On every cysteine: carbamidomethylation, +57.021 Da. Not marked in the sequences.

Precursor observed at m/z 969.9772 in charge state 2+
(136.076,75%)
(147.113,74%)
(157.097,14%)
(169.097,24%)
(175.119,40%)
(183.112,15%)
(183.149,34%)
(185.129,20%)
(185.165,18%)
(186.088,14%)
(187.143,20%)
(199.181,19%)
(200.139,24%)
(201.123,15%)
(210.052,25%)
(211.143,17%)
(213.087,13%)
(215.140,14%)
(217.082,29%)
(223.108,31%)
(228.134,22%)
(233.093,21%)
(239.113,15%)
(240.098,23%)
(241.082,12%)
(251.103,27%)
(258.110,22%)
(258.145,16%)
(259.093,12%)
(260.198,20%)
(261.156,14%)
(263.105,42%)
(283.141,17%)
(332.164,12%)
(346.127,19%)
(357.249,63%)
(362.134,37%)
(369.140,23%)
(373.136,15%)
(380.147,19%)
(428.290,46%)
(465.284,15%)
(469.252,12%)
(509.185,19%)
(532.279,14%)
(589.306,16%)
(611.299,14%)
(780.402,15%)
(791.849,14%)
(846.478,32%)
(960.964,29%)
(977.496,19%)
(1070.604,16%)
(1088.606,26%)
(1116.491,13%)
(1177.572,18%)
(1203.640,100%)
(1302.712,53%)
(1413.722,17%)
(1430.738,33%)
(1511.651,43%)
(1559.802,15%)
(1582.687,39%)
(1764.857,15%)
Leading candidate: YSEEQVDELFRDAPIK
Probability: 99%
Modified residues: none | Theoretical neutral mass: 1937.9371 Da | Explained intensity: 68% | Bond coverage: 11 of 15 | Protein: Myosin regulatory light chain (mlc-4, Q09510) | Position in protein: 134-149 | Protein's organism: Caenorhabditis elegans | Residues whose order the peaks leave open: Y1-S2, E8-L9, F10-D12
Identified fragments: 136.076 Imm-Y; 147.113 y1; 169.097 int. AP; 183.149 int. PI-CO; 200.139 int. QV-CO; 211.143 int. PI; 217.082 int. SE; 223.108 a2; 228.134 int. QV; 233.093 b2-H2O; 240.098 int. EQ-H2O; 241.082 int. EE-H2O; 251.103 b2; 258.110 int. EQ; 259.093 int. EE; 260.198 y2; 346.127 int. SEE; 357.249 y3; 362.134 b3-H2O; 380.147 b3; 428.290 y4; 509.185 b4; 780.402 y13^2; 791.849 b13^2; 846.478 y7; 960.964 precursor-H2O^2; 1070.604 y9-H2O; 1088.606 y9; 1203.640 y10; 1302.712 y11; 1413.722 y12-NH3; 1430.738 y12; 1511.651 b12; 1559.802 y13; 1582.687 b13

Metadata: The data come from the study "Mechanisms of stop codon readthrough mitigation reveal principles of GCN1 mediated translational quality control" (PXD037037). The study's record names Caenorhabditis elegans and Homo sapiens. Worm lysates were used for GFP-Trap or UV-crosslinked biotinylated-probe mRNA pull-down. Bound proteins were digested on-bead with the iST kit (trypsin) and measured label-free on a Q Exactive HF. The protein sample was treated with trypsin for digestion. Fragmentation was carried out by HCD, with Q Exactive HF as the instrument.